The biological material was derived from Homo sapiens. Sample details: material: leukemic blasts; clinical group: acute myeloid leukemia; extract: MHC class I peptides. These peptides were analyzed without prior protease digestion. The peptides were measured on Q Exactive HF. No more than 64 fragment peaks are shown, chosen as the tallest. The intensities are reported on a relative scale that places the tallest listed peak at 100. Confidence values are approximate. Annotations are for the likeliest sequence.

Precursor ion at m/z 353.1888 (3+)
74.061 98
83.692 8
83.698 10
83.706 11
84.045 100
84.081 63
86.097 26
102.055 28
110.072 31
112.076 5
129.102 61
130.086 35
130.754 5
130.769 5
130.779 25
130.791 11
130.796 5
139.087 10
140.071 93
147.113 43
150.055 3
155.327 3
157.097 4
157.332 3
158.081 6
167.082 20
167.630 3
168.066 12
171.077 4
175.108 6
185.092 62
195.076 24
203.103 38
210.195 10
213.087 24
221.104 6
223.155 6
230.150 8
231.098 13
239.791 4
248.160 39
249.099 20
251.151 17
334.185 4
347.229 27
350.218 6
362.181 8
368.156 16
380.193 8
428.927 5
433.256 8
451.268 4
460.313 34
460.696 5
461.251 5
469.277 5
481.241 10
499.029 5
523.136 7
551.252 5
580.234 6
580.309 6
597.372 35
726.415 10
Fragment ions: y1 +K = 147.11, y1(2+) = 74.06, y2 +T = 248.16, y3 +V = 347.23, y4 +L = 460.31, y5 +H = 597.37, y6 +E = 726.42, b2 +ET = 231.10, y1-18 = 129.10, y1-17 = 130.09, y2-18 = 230.15, b2-18 = 213.09, b5-18 = 580.23, a1 = 102.06, a2 = 203.10, int. HL-28 = 223.16, int. HL = 251.15, int. HLV = 350.22, int. EHL-18 = 362.18, int. TEH = 368.16, int. EHL = 380.19, int. HLVT = 451.27, int. TEHL = 481.24, imm E-18 = 84.05, imm K-17 = 84.08, imm L/I = 86.10, imm H = 110.07
Top hit: ETTEHLVTK, 99%
Modified residues: none; Monoisotopic mass: 1056.5451 Da; Precursor mass error: -0.5 ppm; Share of listed intensity explained: 65%; Cleavages seen: 7 of 8; Protein: Kinesin-like protein KIF11 (KIF11, P52732); Position in protein: 1037-1045; Taxon: Homo sapiens; Measured neutral mass: 1056.545 Da; Stretches of unproven order: E1-T2